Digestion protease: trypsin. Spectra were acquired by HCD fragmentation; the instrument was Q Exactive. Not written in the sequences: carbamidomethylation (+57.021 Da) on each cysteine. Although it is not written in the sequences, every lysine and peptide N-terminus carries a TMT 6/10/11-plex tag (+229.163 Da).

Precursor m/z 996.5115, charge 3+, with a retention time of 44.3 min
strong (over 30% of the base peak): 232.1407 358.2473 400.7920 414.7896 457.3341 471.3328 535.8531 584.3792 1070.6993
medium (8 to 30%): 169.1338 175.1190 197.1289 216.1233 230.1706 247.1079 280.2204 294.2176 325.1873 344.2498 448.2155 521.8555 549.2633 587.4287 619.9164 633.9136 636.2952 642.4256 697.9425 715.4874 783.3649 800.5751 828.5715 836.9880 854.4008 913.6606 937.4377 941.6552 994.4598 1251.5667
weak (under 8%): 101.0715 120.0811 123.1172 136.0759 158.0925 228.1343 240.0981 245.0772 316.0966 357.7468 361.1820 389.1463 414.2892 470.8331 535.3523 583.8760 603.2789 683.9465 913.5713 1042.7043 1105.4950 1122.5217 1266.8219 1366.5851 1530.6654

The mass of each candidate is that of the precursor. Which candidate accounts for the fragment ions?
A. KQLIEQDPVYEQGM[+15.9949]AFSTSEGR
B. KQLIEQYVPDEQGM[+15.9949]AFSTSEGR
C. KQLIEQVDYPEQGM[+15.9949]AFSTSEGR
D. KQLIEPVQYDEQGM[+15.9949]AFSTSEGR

Answer: D, KQLIEPVQYDEQGM[+15.9949]AFSTSEGR.

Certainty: almost certain, 99%
What each peak is:
101.0715 → immonium Q
120.0811 → immonium F
136.0759 → immonium Y
158.0925 → y1-NH3
169.1338 → int PV-CO
175.1190 → y1
197.1289 → int PV
228.1343 → int VQ
230.1706 → tag ion
232.1407 → y2
245.0772 → int DE
294.2176 → b1++
325.1873 → int PVQ
358.2473 → b2++
361.1820 → y3
414.7896 → b3++
448.2155 → y4
471.3328 → b4++
535.8531 → b5++
549.2633 → y5
584.3792 → b6++
587.4287 → b1
603.2789 → int PVQYD
633.9136 → b7++
636.2952 → y6
697.9425 → b8++
715.4874 → b2
783.3649 → y7
800.5751 → a3
828.5715 → b3
836.9880 → b10++
854.4008 → y8
913.6606 → a4
937.4377 → y9-CH4SO
941.6552 → b4
994.4598 → y10-CH4SO
1042.7043 → a5
1070.6993 → b5
1122.5217 → y11-CH4SO
1251.5667 → y12-CH4SO
1266.8219 → b7
1366.5851 → y13-CH4SO